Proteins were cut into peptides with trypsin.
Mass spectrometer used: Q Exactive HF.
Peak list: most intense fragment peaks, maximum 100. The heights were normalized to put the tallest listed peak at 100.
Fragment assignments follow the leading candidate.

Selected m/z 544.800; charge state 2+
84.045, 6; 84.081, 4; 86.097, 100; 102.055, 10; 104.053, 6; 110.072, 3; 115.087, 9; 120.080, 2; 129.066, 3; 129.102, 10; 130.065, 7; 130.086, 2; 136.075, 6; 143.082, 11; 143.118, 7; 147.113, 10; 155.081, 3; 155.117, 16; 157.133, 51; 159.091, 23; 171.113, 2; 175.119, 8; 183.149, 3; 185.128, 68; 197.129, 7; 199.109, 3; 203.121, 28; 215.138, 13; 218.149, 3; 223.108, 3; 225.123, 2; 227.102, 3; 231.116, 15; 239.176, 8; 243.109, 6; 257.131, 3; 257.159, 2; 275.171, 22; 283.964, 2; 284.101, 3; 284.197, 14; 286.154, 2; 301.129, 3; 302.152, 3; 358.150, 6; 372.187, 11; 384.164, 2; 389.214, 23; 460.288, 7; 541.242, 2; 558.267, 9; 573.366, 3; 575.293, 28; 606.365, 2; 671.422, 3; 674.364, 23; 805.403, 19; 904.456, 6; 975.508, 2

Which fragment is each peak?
{"y1 +K": 147.113, "y2 +A": 218.149, "y3 +G": 275.171, "y4 +N": 389.214, "y5 +W": 575.293, "y6 +V": 674.364, "y7 +M": 805.403, "y9 +AV": 975.508, "b2 +LA": 185.128, "b3 +V": 284.197, "y1-H2O": 129.102, "y1-NH3": 130.086, "y3-H2O": 257.159, "y4-NH3": 372.187, "y5-NH3": 558.267, "a2": 157.133, "int GA": 129.066, "int AV-CO": 143.118, "int AV": 171.113, "int VM-CO": 203.121, "int VM": 231.116, "int NGA": 243.109, "int VW": 286.154, "int WN": 301.129, "int AVM": 302.152, "int WNG": 358.150, "immonium K-NH3": 84.081, "immonium L/I": 86.097, "immonium M": 104.053, "immonium W": 159.091}

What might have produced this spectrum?
LAVMVWNGAK
Confidence: 0.99

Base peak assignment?
It is immonium L/I at m/z 86.097: the immonium ion of leucine or isoleucine.

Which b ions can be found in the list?
b2 and b3.

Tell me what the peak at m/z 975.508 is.
Assignment for m/z 975.508: y9, i.e. the last 9 residues (AVMVWNGAK), charge 1+.

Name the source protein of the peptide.
Probable cytosol aminopeptidase (pepA, A0A1I7NWD3, Hyphomicrobium facile), residues 249 to 258; it is shared, with other genes numbering 1.